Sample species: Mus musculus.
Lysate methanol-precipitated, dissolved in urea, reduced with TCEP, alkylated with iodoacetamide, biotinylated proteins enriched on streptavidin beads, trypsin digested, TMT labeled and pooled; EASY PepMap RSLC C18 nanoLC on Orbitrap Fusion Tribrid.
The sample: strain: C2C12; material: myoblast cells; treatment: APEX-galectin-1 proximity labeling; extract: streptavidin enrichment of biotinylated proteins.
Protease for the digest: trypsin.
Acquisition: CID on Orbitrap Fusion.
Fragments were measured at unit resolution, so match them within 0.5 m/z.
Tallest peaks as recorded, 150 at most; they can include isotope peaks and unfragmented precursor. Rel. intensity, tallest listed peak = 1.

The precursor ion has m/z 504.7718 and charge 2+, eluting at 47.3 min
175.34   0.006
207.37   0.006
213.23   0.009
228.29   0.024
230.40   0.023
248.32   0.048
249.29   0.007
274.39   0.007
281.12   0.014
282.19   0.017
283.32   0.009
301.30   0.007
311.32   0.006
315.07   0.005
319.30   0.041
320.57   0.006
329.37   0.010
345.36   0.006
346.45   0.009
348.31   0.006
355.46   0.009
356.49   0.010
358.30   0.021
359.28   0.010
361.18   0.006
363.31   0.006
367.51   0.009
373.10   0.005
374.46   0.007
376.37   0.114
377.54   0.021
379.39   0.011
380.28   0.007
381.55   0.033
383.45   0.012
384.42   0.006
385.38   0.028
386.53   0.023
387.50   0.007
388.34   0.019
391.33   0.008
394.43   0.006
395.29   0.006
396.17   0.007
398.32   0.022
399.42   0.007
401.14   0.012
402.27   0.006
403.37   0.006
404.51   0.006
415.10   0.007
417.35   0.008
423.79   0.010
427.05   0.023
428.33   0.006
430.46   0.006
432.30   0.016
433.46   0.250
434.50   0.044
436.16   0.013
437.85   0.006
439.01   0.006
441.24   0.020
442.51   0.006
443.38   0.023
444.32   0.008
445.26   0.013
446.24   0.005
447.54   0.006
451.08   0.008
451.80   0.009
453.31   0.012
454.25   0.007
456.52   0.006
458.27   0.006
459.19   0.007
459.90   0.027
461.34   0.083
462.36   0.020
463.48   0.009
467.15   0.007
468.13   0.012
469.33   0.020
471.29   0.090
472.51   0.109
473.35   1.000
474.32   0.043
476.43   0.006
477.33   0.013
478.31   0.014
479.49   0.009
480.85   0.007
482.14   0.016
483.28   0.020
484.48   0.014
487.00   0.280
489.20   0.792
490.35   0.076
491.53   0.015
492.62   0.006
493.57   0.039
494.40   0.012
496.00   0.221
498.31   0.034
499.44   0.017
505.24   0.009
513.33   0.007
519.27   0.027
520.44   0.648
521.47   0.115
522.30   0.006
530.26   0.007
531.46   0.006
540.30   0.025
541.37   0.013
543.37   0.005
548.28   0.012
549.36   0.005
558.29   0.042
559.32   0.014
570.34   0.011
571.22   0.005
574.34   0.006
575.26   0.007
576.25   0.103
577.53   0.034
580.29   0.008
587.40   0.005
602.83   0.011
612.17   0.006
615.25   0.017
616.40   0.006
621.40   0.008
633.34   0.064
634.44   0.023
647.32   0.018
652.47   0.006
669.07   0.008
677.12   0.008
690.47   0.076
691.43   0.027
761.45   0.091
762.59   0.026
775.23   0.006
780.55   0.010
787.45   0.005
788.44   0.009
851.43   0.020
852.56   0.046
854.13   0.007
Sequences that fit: {"SC[Carbamidomethyl]AGISGK[TMT6plex]": "confident"}
Modifications: carbamidomethylation on C2 and a TMT 6/10/11-plex tag on K8
Formula: C38[13C]4H74N11[15N]O14S
Monoisotopic mass: 1007.5273 Da
Mass error: +1.8 ppm
Share of listed intensity explained: 51%
Backbone bonds with an ion: 5 of 7
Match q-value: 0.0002
Ion assignments: 248.32: b2, 319.30: b3, 376.37: y1, 377.54: y1 isotope, 433.46: y2, 434.50: y2 isotope, 461.34: y7++ or a5, 471.29: b5-H2O, 489.20: b5, 490.35: b5 isotope, 496.00: p-H2O++, 520.44: y3, 521.47: y3 isotope, 558.29: b6-H2O, 559.32: b6-H2O isotope, 576.25: b6, 633.34: b7, 634.44: b7 isotope, 690.47: y5, 691.43: y5 isotope, 761.45: y6, 762.59: y6 isotope